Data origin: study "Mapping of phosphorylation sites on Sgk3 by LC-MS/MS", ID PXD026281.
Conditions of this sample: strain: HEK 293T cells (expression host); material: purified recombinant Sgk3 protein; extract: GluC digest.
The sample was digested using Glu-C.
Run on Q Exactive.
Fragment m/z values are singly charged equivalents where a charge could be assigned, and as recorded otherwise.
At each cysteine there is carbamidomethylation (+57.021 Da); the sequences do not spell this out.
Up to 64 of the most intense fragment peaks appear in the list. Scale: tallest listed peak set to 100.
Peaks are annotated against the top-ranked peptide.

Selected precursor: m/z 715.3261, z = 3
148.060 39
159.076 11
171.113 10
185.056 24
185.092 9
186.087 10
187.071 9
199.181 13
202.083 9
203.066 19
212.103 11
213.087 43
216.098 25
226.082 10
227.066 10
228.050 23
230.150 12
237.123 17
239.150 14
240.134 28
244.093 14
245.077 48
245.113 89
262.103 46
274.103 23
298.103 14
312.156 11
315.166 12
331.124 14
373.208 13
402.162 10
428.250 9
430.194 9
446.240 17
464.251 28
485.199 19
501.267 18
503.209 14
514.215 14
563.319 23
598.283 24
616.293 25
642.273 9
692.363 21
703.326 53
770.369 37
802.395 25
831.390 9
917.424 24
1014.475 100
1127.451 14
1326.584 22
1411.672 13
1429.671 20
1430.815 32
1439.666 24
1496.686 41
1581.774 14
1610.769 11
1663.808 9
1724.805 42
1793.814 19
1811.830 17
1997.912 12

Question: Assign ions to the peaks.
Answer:
ion	m/z
y1	148.060
a2	237.123
y2-H2O	244.093
y2-NH3	245.077
y2	262.103
int DSA	274.103
int DKA	315.166
y4-H2O	402.162
int KAVE	428.250
b4-H2O	446.240
b4	464.251
b5	563.319
b6	692.363
b9	1127.451
b11	1326.584
a12	1411.672
b12	1439.666
b13	1496.686
b15	1724.805
b16-H2O	1793.814
b16	1811.830

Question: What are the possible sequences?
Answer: YTKAVECCDKALGLDSANE (confidence 0.99)

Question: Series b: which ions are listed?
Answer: b4, b5, b6, b9, b11, b12, b13, b15 and b16.

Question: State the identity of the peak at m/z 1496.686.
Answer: At m/z 1496.686 the ion is b13, which denotes the first 13 residues (YTKAVECCDKALG), charge 1+.

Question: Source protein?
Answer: Peptidyl-prolyl cis-trans isomerase FKBP5 (FKBP5, Q13451), residues 333 to 351.